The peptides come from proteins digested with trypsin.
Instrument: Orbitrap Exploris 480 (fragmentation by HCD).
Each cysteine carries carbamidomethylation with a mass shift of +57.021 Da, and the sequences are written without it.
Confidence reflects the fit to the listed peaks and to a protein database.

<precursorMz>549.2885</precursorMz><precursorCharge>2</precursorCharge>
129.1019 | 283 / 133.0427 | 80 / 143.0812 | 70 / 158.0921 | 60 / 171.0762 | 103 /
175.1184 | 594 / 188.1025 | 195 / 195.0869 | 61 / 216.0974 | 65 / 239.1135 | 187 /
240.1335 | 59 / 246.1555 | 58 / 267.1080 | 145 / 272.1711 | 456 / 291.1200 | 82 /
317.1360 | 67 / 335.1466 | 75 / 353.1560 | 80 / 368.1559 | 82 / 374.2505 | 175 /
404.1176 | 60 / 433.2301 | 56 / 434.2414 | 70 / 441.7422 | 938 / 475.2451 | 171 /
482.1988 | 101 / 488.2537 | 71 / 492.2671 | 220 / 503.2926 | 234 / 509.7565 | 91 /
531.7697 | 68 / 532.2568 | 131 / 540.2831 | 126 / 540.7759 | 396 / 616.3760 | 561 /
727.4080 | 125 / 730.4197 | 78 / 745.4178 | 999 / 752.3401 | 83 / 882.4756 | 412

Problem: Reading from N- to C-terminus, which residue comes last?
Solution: R, arginine.

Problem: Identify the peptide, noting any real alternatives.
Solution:
* NTHELEKAR	99%

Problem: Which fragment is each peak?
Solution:
* 158.0921 = y1-NH3
* 175.1184 = y1
* 188.1025 = a2
* 216.0974 = b2
* 239.1135 = TH internal
* 246.1555 = y2
* 267.1080 = HE internal
* 335.1466 = b3-H2O
* 353.1560 = b3
* 368.1559 = THE internal
* 374.2505 = y3
* 433.2301 = y7-NH3++
* 441.7422 = y7++
* 482.1988 = b4
* 492.2671 = y8++
* 503.2926 = y4
* 540.2831 = precursor-H2O++
* 540.7759 = precursor-NH3++
* 616.3760 = y5
* 727.4080 = y6-H2O
* 745.4178 = y6
* 882.4756 = y7

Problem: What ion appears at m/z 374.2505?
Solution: You are looking at y3 at m/z 374.2505, which corresponds to the last 3 residues (KAR), charge 1+.